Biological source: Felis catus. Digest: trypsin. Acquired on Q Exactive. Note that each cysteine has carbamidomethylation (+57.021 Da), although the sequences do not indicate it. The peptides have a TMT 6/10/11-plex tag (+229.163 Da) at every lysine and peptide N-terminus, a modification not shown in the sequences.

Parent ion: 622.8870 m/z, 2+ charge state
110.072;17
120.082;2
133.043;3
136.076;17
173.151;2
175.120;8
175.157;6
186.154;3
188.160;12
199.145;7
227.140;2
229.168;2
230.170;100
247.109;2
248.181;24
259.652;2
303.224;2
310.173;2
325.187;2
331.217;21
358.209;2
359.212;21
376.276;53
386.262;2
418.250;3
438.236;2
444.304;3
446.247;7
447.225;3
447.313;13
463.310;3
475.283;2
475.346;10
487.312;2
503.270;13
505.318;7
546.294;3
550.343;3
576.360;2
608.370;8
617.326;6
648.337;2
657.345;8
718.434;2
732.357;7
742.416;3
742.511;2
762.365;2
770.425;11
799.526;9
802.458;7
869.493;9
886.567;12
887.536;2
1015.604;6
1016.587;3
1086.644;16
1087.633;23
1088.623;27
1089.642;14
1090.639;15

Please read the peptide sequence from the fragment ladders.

The precursor appears at m/z 622.8870 with charge 2+; its neutral mass is 1243.759 Da.

y ladder, starting at 19.018 for water plus a proton, read from the C-terminus:
y1 376.276: +357.258 = K(+229.16)
y2 475.346: +99.070 = V
y? 742.511: +267.165 = an unassigned stretch
y? 799.526: +57.015 = G
y? 886.567: +87.041 = S
What remains between the final y ion and the whole peptide (MH+)? 358.20 = E with the terminal +229.16

With a proton (1.007) as the starting point, the b ladder from the N-terminus reads:
b1 359.212: +358.205 = E with the terminal +229.16
b2 446.247: +87.035 = S
b3 503.270: +57.023 = G
b5 657.345: +154.075 = a gap, perhaps G + P
b6 770.425: +113.080 = L/I
b7 869.493: +99.068 = V
Last b ion to whole peptide (MH+, less water): 357.26 = K(+229.16)

Together the steps give ESG<154.075>LVK, with each open stretch written as its mass. Any L could be I.

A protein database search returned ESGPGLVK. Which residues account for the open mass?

154.075 = PG (calculated 154.074)
Whole peptide: calculated 1243.754 Da, measured 1243.759.

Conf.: 99%
Interpreted peaks: tag ion at 230.17 | internal GPGL at 325.19 | a1+ at 331.22 | b1+ at 359.21 | y1+ at 376.28 | a2+ at 418.25 | b2+ at 446.25 | y2+ at 475.35 | b3+ at 503.27 | b5+ at 657.35 | y5+ at 742.51 | b6+ at 770.43 | y6+ at 799.53 | b7+ at 869.49 | y7+ at 886.57